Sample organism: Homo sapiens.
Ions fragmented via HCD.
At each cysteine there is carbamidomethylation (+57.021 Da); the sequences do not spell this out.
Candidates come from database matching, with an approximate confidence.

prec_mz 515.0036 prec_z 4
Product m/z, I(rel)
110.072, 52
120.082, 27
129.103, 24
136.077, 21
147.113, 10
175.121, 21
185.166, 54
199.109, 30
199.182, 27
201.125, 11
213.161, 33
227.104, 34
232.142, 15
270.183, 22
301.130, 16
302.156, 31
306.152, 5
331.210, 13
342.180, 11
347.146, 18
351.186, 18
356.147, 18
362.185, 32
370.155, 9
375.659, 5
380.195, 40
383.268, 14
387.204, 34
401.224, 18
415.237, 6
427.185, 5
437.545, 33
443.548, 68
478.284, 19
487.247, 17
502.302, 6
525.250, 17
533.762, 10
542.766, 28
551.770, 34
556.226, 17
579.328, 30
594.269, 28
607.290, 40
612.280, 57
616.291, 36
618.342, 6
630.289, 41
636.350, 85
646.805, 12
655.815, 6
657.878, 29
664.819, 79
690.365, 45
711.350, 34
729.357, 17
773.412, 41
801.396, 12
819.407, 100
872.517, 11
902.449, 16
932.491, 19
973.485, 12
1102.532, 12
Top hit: Q[+0.9840]LHYSVPEEAEHGTFVGR
Match probability: 99%
Alternative assignments: none close
Modifications: deamidation on Q1
Formula: C91H133N25O30
Monoisotopic mass: 2055.9650 Da
Precursor mass error: +9.8 ppm
Explained intensity: 63%
Bond coverage: 14 of 17
Protein's organism: Homo sapiens
Residues the ladder does not order: Q1-H3, Y4-S5
Peak assignments: [(636.350, "y6"), (664.819, "y12++"), (443.548, "y12+++"), (612.280, "b5-H2O"), (110.072, "imm(H)"), (630.289, "b5"), (773.412, "y7"), (380.195, "b3"), (607.290, "y11-H2O++"), (616.291, "y11++"), (387.204, "y7++"), (711.350, "b6-H2O"), (551.770, "y10++"), (227.104, "internal-PE"), (362.185, "b3-H2O"), (199.109, "internal-PE-CO"), (579.328, "y5"), (542.766, "y10-H2O++"), (120.082, "imm(F)"), (175.121, "y1"), (136.077, "imm(Y)"), (478.284, "y4"), (356.147, "internal-PEE"), (729.357, "b6"), (525.250, "b4-H2O"), (487.247, "y9++"), (556.226, "internal-PEEAE"), (301.130, "internal-HY"), (902.449, "y8"), (232.142, "y2"), (331.210, "y3"), (973.485, "y9"), (1102.532, "y10"), (618.342, "y6-H2O"), (655.815, "y12-H2O++"), (427.185, "internal-PEEA")]